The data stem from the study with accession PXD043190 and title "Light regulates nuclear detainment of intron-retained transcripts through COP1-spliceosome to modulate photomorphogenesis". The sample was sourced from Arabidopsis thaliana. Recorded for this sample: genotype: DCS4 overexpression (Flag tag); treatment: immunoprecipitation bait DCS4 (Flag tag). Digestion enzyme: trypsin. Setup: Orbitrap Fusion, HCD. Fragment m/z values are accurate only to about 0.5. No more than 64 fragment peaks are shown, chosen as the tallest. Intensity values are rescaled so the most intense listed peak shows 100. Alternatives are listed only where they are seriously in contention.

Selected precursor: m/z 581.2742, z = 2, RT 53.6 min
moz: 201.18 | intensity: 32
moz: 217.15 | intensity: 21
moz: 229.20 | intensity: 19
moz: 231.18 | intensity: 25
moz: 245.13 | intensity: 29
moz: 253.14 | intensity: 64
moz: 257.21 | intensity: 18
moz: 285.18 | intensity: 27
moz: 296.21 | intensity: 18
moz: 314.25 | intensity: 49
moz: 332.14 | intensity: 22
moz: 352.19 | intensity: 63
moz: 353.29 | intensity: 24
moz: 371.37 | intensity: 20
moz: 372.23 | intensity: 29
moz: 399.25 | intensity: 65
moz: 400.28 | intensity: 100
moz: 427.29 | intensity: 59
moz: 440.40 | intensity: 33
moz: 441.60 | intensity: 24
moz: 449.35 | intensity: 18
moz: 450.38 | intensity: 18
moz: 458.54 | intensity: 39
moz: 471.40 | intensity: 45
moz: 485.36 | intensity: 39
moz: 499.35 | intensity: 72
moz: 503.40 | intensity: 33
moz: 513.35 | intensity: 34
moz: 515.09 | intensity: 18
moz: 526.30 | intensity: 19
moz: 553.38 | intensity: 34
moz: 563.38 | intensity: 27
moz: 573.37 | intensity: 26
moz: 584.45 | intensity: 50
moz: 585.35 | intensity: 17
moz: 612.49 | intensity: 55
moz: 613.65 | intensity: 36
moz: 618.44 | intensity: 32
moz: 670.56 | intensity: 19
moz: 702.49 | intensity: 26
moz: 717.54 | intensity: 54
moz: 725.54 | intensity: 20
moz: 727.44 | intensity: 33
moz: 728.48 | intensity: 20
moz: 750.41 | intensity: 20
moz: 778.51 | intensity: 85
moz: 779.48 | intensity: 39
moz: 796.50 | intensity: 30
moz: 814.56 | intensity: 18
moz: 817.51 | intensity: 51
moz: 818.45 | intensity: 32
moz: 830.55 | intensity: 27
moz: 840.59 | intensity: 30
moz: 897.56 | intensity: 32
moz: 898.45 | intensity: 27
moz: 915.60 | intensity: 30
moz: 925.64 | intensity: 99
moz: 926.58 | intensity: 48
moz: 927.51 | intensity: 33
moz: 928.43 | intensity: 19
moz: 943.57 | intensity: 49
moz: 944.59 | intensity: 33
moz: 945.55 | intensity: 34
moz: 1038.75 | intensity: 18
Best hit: ESDLVDHFIS
Confidence in the match: 99%
Other possibilities: none found
Calculated monoisotopic mass: 1160.5350 Da
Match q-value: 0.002
Measured neutral mass: 1160.534 Da
Fragment ions:
m/z 217.15: b2
m/z 314.25: b3-H2O
m/z 332.14: b3
m/z 427.29: b4-H2O
m/z 503.40: y4
m/z 526.30: b5-H2O
m/z 618.44: y5
m/z 717.54: y6
m/z 796.50: b7
m/z 830.55: y7
m/z 943.57: b8
m/z 944.59: b8 iso1
m/z 945.55: y8
m/z 1038.75: b9-H2O